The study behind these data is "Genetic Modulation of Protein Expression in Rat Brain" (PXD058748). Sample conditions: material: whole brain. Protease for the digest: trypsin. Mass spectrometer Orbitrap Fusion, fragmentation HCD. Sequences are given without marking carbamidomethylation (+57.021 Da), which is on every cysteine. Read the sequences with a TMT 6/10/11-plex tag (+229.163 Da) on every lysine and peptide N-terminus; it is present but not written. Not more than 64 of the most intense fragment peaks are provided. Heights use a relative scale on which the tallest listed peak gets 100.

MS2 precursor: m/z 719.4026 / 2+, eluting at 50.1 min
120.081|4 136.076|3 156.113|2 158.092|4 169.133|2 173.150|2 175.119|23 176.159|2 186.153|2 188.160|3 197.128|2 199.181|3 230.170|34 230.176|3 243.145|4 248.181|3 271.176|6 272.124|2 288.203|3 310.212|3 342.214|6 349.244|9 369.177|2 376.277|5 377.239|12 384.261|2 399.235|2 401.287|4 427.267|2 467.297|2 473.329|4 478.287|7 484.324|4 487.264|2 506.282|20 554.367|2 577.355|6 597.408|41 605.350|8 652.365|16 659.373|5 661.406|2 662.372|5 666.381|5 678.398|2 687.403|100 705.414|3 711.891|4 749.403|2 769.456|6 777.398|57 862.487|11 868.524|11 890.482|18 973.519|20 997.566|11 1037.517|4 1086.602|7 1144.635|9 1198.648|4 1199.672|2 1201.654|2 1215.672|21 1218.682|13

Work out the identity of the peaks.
{"175.119": "y1+ +R", "288.203": "y2+ +I", "401.287": "y3+ +L", "661.406": "y5+ +IM[Oxidation]", "377.239": "b1+ +F", "506.282": "b2+ +E", "605.350": "b3+ +V", "662.372": "b4+ +G", "777.398": "b5+ +D", "890.482": "b6+ +I", "1037.517": "b7+ +M[Oxidation]", "158.092": "y1-NH3+", "271.176": "y2-NH3+", "384.261": "y3-NH3+", "484.324": "y4-CH4SO+", "597.408": "y5-CH4SO+", "769.456": "y7-CH4SO+", "868.524": "y8-CH4SO+", "997.566": "y9-CH4SO+", "973.519": "b7-CH4SO+", "1086.602": "b8-CH4SO+", "349.244": "a1+", "478.287": "a2+", "577.355": "a3+", "749.403": "a5+", "862.487": "a6+", "687.403": "p-CH4SO++", "272.124": "internal-VGD", "120.081": "imm. F", "230.170": "intact tag"}

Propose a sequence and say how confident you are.
FEVGDIM[Oxidation]LIR
Posterior probability: 0.99

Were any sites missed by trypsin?
No site was missed.